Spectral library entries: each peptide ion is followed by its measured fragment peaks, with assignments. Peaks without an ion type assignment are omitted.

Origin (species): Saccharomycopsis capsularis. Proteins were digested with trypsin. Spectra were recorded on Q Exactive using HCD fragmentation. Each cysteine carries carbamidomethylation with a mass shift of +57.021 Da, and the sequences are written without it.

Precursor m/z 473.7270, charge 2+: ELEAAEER
102.055 : 71 a1;
143.082 : 8 internal AA;
158.092 : 13 y1-NH3;
173.093 : 7 internal EA-CO;
175.119 : 54 y1;
201.086 : 21 internal EA;
215.139 : 100 a2;
225.122 : 42 b2-H2O;
243.135 : 20 b2;
252.624 : 6 y4^2;
287.135 : 13 y2-NH3;
304.161 : 56 y2;
330.126 : 5 internal AEE;
354.167 : 25 b3-H2O;
415.190 : 8 y3-H2O;
416.178 : 7 y3-NH3;
425.204 : 5 b4-H2O;
433.201 : 32 y3;
504.239 : 54 y4;
575.278 : 62 y5;
686.305 : 21 y6-H2O;
704.319 : 53 y6
Confidence in the match: 0.99

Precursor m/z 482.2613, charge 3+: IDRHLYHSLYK
110.071 : 100 H immonium;
112.087 : 6 R-NH3 immonium;
129.102 : 88 y1-H2O;
129.112 : 5 R immonium;
130.086 : 53 y1-NH3;
136.075 : 96 Y immonium;
147.112 : 48 y1;
201.123 : 12 a2;
310.174 : 21 y2;
324.178 : 7 y5^2;
338.182 : 8 internal HSL;
385.218 : 11 b3;
423.253 : 5 y3;
468.243 : 11 b7^2;
468.745 : 14 b7^2 M+1;
494.284 : 6 a4;
502.755 : 30 b8-H2O^2;
510.291 : 12 y4;
511.760 : 32 b8^2;
522.277 : 24 b4;
559.292 : 9 b9-H2O^2;
568.303 : 5 b9^2;
607.364 : 10 a5;
635.355 : 15 b5;
647.342 : 10 y5;
770.424 : 7 a6;
798.420 : 27 b6
Confidence in the match: 0.99

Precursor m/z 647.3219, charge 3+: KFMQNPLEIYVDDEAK
102.055 : 13 E immonium;
104.053 : 8 M immonium;
120.080 : 31 F immonium;
129.102 : 63 y1-H2O;
130.086 : 25 y1-NH3;
136.075 : 100 Y immonium;
147.113 : 28 y1;
183.149 : 11 internal PL-CO;
201.123 : 12 y2-NH3;
211.144 : 8 internal PL;
212.102 : 4 internal NP;
215.138 : 14 internal LE-CO;
218.149 : 21 y2;
235.143 : 24 internal YV-CO;
243.108 : 9 internal QN;
243.132 : 7 internal LE;
249.160 : 10 internal IY-CO;
263.139 : 8 internal YV;
277.153 : 5 internal IY;
325.158 : 13 b5^2;
329.182 : 8 y3-H2O;
330.128 : 5 internal VDD;
347.192 : 5 y3;
360.103 : 6 internal DDE;
373.685 : 9 b6^2;
431.139 : 6 internal DDEA;
462.216 : 14 y4;
518.248 : 3 b4-NH3;
535.264 : 6 b4;
577.242 : 23 y5;
632.283 : 34 b5-NH3;
649.310 : 41 b5;
676.312 : 25 y6;
839.377 : 33 y7;
988.480 : 14 b8;
1081.488 : 10 y9
Confidence in the match: 0.99

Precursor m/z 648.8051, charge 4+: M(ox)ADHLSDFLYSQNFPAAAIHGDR
101.071 : 11 Q immonium;
110.071 : 23 H immonium;
115.086 : 3 internal AA-CO;
120.080 : 82 F immonium;
136.075 : 100 Y immonium;
141.102 : 8 internal PA-CO;
143.081 : 4 internal AA;
157.133 : 4 internal AI-CO;
169.097 : 13 internal PA;
173.128 : 19 internal LS-CO;
175.118 : 19 y1;
183.112 : 4 internal LS-H2O;
185.129 : 4 internal AI;
201.123 : 7 internal LS;
216.097 : 21 internal SQ;
223.106 : 4 internal YS-CO;
234.123 : 13 internal NF-CO;
240.133 : 7 internal PAA;
242.616 : 6 y4^2;
243.110 : 4 internal QN;
251.102 : 3 internal YS;
251.148 : 4 internal HL;
262.117 : 3 internal NF;
303.165 : 3 y9^3;
311.171 : 8 internal PAAA;
330.139 : 11 y3-NH3;
347.167 : 14 y3;
370.195 : 5 y7^2;
393.656 : 3 b7^2;
454.240 : 33 y9^2;
467.190 : 4 b8^2;
471.162 : 4 b4;
477.208 : 3 internal SQNF;
484.224 : 19 y4;
527.771 : 7 y10^2;
584.244 : 4 b5;
584.791 : 3 y11^2;
597.306 : 7 y5;
640.304 : 5 y12-NH3^2;
668.343 : 13 y6;
739.385 : 12 y7;
786.305 : 15 b7;
810.419 : 11 y8;
869.376 : 3 b8-CH4SO;
907.471 : 39 y9;
933.368 : 19 b8;
1046.448 : 12 b9;
1054.534 : 4 y10
Confidence in the match: 0.98